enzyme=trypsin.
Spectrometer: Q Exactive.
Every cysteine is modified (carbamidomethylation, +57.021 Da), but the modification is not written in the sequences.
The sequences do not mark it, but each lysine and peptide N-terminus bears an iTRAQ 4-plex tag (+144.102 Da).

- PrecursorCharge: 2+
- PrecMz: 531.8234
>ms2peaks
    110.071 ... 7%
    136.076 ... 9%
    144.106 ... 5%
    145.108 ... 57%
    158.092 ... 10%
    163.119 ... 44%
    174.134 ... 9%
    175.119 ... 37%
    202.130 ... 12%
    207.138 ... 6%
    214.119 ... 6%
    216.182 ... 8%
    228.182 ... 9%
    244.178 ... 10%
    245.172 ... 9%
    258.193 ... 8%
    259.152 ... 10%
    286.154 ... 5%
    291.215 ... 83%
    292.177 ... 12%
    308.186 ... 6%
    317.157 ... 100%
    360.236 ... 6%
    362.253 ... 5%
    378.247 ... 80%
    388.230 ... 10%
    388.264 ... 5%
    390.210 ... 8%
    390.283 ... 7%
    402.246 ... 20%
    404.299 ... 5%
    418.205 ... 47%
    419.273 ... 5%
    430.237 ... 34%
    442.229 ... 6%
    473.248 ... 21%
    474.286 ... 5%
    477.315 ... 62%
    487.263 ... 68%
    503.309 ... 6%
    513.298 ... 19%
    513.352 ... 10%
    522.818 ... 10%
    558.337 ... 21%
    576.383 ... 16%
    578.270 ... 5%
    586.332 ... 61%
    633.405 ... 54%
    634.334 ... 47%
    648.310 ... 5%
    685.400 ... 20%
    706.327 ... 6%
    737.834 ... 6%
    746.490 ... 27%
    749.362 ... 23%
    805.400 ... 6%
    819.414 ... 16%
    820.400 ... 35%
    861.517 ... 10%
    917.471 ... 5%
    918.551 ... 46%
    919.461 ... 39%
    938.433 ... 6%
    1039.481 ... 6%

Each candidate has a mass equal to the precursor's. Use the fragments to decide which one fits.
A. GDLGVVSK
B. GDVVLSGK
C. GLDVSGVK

Final answer: A, GDLGVVSK.

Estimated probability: 99%
Interpreted peaks: y1+ at 291.215; y2+ at 378.247; y3+ at 477.315; y4+ at 576.383; y5+ at 633.405; y6+ at 746.490; y7+ at 861.517; b1+ at 202.130; b2+ at 317.157; b3+ at 430.237; b4+ at 487.263; b5+ at 586.332; b6+ at 685.400; y2-H2O+ at 360.236; a1+ at 174.134; a3+ at 402.246; a5+ at 558.337; p-H2O++ at 522.818; intact tag at 145.108